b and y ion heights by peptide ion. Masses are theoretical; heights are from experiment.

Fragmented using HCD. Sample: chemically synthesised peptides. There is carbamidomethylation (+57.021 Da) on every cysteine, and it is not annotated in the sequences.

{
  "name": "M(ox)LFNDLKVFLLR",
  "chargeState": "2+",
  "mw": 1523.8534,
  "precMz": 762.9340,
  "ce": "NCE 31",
  "MZ": [175.119, 261.127, 288.203, 401.287, 408.195, 444.805, 502.319, 522.238, 548.355, 559.340, 632.874, 637.265, 647.424, 689.416, 750.349, 775.519, 888.603, 977.512, 1003.630, 1117.673, 1124.581, 1264.741, 1350.749, 1377.825],
  "int": [38, 69, 20, 23, 48, 4, 5, 5, 55, 20, 100, 19, 61, 23, 8, 57, 56, 11, 48, 96, 5, 94, 3, 8],
  "ion": ["y1+", "b2+", "y2+", "y3+", "b3+", "y7++", "y8++", "b4+", "y4+", "y9++", "y10++", "b5+", "y5+", "y11++", "b6+", "y6+", "y7+", "b8+", "y8+", "y9+", "b9+", "y10+", "b11+", "y11+"]
}

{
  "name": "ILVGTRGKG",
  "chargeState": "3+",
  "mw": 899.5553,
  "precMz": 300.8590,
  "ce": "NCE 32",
  "MZ": [204.134, 227.175, 261.156, 288.167, 337.701, 417.257, 518.305, 575.326, 674.394],
  "int": [2, 2, 4, 4, 5, 3, 8, 100, 23],
  "ion": ["y2+", "b2+", "y3+", "y6++", "y7++", "y4+", "y5+", "y6+", "y7+"]
}

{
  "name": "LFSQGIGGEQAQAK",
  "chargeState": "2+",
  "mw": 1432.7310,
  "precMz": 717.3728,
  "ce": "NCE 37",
  "MZ": [147.113, 218.150, 261.160, 346.208, 348.192, 417.246, 533.272, 545.304, 674.347, 731.368, 788.390, 901.474, 958.495, 1086.554, 1173.586, 1320.654],
  "int": [14, 22, 46, 21, 9, 37, 5, 19, 8, 20, 100, 17, 52, 2, 14, 2],
  "ion": ["y1+", "y2+", "b2+", "y3+", "b3+", "y4+", "b5+", "y5+", "y6+", "y7+", "y8+", "y9+", "y10+", "y11+", "y12+", "y13+"]
}

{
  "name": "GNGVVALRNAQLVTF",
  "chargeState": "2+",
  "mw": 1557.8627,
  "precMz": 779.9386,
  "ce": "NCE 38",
  "MZ": [166.086, 172.072, 229.093, 267.134, 328.162, 427.230, 476.770, 498.267, 611.351, 767.452, 881.495, 948.526, 952.532, 1061.610, 1080.591, 1132.647, 1193.675, 1231.716, 1292.743],
  "int": [83, 45, 81, 100, 27, 8, 4, 6, 5, 32, 12, 10, 20, 10, 63, 19, 38, 24, 12],
  "ion": ["y1+", "b2+", "b3+", "y2+", "b4+", "b5+", "b10++", "b6+", "b7+", "b8+", "b9+", "y8+", "b10+", "y9+", "b11+", "y10+", "b12+", "y11+", "b13+"]
}

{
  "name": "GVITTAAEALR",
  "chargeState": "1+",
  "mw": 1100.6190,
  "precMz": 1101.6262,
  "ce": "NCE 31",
  "MZ": [175.119, 288.203, 359.240, 543.314, 559.320, 630.357, 731.405, 743.393, 814.430],
  "int": [100, 17, 75, 23, 17, 15, 12, 17, 24],
  "ion": ["y1+", "y2+", "y3+", "b6+", "y5+", "y6+", "y7+", "b8+", "b9+"]
}

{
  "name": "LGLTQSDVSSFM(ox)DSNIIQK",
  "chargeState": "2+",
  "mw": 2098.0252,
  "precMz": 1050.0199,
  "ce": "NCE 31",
  "MZ": [147.113, 171.113, 275.171, 284.197, 385.245, 388.255, 501.340, 513.303, 600.335, 615.382, 702.414, 715.362, 814.430, 817.441, 901.463, 964.477, 988.495, 1111.545, 1135.563, 1198.577, 1285.609, 1384.678, 1499.705, 1586.737],
  "int": [22, 28, 68, 38, 40, 86, 34, 21, 11, 24, 52, 35, 24, 29, 17, 28, 3, 28, 19, 45, 100, 22, 21, 30],
  "ion": ["y1+", "b2+", "y2+", "b3+", "b4+", "y3+", "y4+", "b5+", "b6+", "y5+", "y6+", "b7+", "b8+", "y7+", "b9+", "y8+", "b10+", "y9+", "b11+", "y10+", "y11+", "y12+", "y13+", "y14+"]
}

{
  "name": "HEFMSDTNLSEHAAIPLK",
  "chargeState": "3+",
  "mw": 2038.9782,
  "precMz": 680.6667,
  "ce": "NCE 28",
  "MZ": [147.113, 260.197, 267.109, 357.250, 375.237, 414.177, 470.334, 483.274, 539.816, 541.371, 545.218, 612.408, 647.362, 714.796, 747.277, 748.391, 749.467, 750.315, 785.833, 813.911, 842.375, 848.324, 887.446, 890.902, 947.444, 951.967, 962.367, 965.541, 1075.451, 1291.526],
  "int": [44, 8, 72, 100, 19, 11, 14, 11, 3, 8, 8, 17, 11, 22, 17, 14, 22, 28, 97, 11, 72, 3, 42, 6, 14, 25, 28, 31, 3, 6],
  "ion": ["y1+", "y2+", "b2+", "y3+", "y7++", "b3+", "y4+", "y9++", "y10++", "y5+", "b4+", "y6+", "y12++", "b12++", "b6+", "y14++", "y7+", "b13++", "b14++", "y15++", "b15++", "b7+", "y16++", "b16++", "b17++", "y17++", "b8+", "y9+", "b9+", "b11+"]
}

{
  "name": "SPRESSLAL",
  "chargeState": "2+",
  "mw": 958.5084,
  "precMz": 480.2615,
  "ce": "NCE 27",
  "MZ": [132.102, 203.139, 322.654, 341.193, 379.196, 414.714, 470.236, 557.268, 644.300, 757.384, 828.421],
  "int": [49, 45, 2, 2, 9, 7, 2, 5, 31, 100, 76],
  "ion": ["y1+", "y2+", "b6++", "b3+", "b7++", "b8++", "b4+", "b5+", "b6+", "b7+", "b8+"]
}

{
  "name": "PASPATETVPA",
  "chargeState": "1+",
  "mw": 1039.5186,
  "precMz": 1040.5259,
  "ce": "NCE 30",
  "MZ": [169.097, 187.108, 256.129, 424.219, 525.267, 654.309, 755.357, 854.425],
  "int": [16, 18, 66, 50, 48, 93, 100, 86],
  "ion": ["b2+", "y2+", "b3+", "b5+", "b6+", "b7+", "b8+", "b9+"]
}

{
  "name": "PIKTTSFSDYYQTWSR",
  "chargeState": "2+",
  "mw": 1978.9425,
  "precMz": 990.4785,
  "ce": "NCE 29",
  "MZ": [175.119, 211.144, 262.151, 339.239, 440.287, 448.230, 541.334, 549.278, 628.366, 677.337, 775.435, 840.400, 862.467, 885.410, 941.952, 977.494, 1003.463, 1118.490, 1140.557, 1205.522, 1303.620, 1352.591, 1431.679, 1439.623, 1532.727, 1540.670, 1641.718, 1718.806, 1769.813, 1805.838, 1882.897],
  "int": [9, 29, 10, 27, 23, 8, 10, 13, 11, 15, 13, 16, 4, 100, 13, 11, 44, 20, 4, 55, 3, 38, 3, 52, 3, 58, 78, 2, 16, 1, 2],
  "ion": ["y1+", "b2+", "y2+", "b3+", "b4+", "y3+", "b5+", "y4+", "b6+", "y5+", "b7+", "y6+", "b8+", "y14++", "y15++", "b9+", "y7+", "y8+", "b10+", "y9+", "b11+", "y10+", "b12+", "y11+", "b13+", "y12+", "y13+", "b14+", "y14+", "b15+", "y15+"]
}